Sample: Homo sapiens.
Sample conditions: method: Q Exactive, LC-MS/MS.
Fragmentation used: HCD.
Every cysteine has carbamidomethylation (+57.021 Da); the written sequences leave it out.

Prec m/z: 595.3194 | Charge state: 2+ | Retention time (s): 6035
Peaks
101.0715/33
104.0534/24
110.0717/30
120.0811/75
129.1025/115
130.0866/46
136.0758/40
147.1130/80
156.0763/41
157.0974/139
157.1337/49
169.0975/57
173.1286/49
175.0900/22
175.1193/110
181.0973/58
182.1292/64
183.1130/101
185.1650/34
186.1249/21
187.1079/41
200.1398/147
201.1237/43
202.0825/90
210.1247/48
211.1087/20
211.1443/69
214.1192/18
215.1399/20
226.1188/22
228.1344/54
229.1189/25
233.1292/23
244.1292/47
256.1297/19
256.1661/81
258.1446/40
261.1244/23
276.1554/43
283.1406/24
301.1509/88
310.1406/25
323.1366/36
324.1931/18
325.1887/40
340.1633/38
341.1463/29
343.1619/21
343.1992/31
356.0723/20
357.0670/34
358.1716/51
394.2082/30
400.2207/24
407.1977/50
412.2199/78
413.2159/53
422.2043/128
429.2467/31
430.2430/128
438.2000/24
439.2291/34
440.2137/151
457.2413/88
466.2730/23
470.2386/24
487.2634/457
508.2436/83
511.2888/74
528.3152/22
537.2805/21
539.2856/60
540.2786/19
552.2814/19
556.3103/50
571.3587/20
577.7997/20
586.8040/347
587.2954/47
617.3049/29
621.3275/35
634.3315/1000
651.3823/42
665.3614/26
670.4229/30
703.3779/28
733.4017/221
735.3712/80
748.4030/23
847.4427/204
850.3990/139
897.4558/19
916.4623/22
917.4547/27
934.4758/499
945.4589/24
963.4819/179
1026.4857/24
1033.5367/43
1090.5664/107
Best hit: VGVSNVFGPGTR
Confidence in the match: 0.99
Runners-up: none close
Modifications: none
Formula: C52H84N16O16
Error: -0.7 ppm
Cleavages seen: 9 of 11
Taxon: Homo sapiens
Residues whose order the peaks leave open: P9-T11
Annotation: 175.1193 (y1), 430.2430 (y4), 487.2634 (y5), 634.3315 (y6), 733.4017 (y7), 847.4427 (y8), 934.4758 (y9), 1033.5367 (y10), 1090.5664 (y11), 157.0974 (b2), 256.1661 (b3), 343.1992 (b4), 457.2413 (b5), 556.3103 (b6), 703.3779 (b7), 413.2159 (y4-NH3), 470.2386 (y5-NH3), 617.3049 (y6-NH3), 916.4623 (y9-H2O), 917.4547 (y9-NH3), 325.1887 (b4-H2O), 439.2291 (b5-H2O), 440.2137 (b5-NH3), 539.2856 (b6-NH3), 897.4558 (b10-NH3), 129.1025 (a2), 429.2467 (a5), 528.3152 (a6), 586.8040 (parent-NH3(2+)), 169.0975 (int VS-H2O), 186.1249 (int NV-CO), 187.1079 (int VS), 202.0825 (int SN), 214.1192 (int NV), 226.1188 (int GVS-H2O), 244.1292 (int GVS), 256.1297 (int PGT), 283.1406 (int VSN-H2O), 301.1509 (int VSN), 358.1716 (int GVSN), 400.2207 (int VSNV), 120.0811 (immonium F)